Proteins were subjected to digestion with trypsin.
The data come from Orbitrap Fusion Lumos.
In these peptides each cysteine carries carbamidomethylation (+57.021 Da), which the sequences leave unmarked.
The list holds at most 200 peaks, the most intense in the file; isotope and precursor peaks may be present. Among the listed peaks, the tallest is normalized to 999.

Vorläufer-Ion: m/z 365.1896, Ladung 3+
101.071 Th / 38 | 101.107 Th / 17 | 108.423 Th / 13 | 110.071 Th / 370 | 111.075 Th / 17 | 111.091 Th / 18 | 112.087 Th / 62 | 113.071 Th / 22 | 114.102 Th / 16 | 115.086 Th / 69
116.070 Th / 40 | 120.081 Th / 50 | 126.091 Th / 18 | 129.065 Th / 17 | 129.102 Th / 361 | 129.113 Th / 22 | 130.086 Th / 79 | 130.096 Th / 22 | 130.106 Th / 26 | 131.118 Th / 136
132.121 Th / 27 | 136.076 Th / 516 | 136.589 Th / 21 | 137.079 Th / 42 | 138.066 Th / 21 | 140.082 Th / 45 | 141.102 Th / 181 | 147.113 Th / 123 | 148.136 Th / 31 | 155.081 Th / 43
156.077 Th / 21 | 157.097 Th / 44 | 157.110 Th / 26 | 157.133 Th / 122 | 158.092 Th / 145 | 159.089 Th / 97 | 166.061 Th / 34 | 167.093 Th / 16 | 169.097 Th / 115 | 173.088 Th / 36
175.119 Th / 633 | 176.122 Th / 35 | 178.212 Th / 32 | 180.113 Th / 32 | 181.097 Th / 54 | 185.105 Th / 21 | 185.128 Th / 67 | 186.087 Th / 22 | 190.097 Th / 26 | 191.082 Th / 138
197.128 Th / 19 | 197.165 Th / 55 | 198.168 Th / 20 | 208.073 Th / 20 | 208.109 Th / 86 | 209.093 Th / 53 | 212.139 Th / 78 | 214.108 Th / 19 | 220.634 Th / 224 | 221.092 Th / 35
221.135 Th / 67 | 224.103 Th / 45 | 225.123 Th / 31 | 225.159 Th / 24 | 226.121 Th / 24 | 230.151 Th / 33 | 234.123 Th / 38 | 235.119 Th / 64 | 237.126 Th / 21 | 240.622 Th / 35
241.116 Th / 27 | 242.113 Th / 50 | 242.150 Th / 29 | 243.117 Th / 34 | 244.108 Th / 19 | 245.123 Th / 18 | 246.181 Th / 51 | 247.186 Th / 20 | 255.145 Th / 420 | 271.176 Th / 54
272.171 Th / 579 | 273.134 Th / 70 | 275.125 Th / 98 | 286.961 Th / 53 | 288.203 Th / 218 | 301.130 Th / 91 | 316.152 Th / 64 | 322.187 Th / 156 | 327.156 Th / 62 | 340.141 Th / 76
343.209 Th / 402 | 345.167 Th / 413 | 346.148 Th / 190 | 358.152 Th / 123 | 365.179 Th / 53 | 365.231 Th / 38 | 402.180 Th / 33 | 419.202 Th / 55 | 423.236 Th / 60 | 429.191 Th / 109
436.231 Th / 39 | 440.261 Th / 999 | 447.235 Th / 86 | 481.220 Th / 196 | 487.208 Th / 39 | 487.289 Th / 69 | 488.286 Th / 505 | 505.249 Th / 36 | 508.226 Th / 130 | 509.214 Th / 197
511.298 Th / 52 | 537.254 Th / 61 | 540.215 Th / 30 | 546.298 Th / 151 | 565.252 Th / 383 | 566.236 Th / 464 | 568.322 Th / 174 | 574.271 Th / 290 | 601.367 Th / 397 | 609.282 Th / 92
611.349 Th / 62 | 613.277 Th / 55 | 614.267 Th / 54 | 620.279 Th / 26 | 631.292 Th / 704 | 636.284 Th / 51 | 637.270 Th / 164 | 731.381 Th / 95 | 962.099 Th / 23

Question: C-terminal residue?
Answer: It is arginine (R).

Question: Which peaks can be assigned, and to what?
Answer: 175.119 = y1 +R | 272.171 = y2 +P | 136.589 = y2^2 | 343.209 = y3 +A | 440.261 = y4 +P | 220.634 = y4^2 | 511.298 = y5 +A | 568.322 = y6 +G | 731.381 = y7 +Y | 226.121 = b2 +QP | 158.092 = y1-17 | 255.145 = y2-17 | 423.236 = y4-17 | 208.109 = b2-18 | 209.093 = b2-17 | 345.167 = b3-18 | 346.148 = b3-17 | 173.088 = b3-18^2 | 508.226 = b4-18 | 509.214 = b4-17 | 565.252 = b5-18 | 566.236 = b5-17 | 636.284 = b6-18 | 637.270 = b6-17 | 101.071 = a1 | 129.065 = int(GA) | 141.102 = int(AP-28) | 169.097 = int(AP) | 221.092 = int(YG) | 235.119 = int(PH) | 273.134 = int(HY-28) | 301.130 = int(HY) | 358.152 = int(HYG) | 429.191 = int(HYGA) | 110.071 = imm. H | 112.087 = imm. R-17 | 129.113 = imm. R | 136.076 = imm. Y | 111.075 = imm. H+i | 137.079 = imm. Y+i | 176.122 = y1+i | 221.135 = y4^2+i

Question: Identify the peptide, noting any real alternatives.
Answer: QPHYGAPAPR
P(correct): 99%
Alternative assignments: none found

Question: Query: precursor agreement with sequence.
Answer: m/z (calc) = 365.1894; error = +0.5 ppm.

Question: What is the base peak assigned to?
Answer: The ion y4 accounts for m/z 440.261: the last 4 residues (PAPR), charge 1+.

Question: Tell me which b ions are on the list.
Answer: b2.

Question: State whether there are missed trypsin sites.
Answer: Count: 0.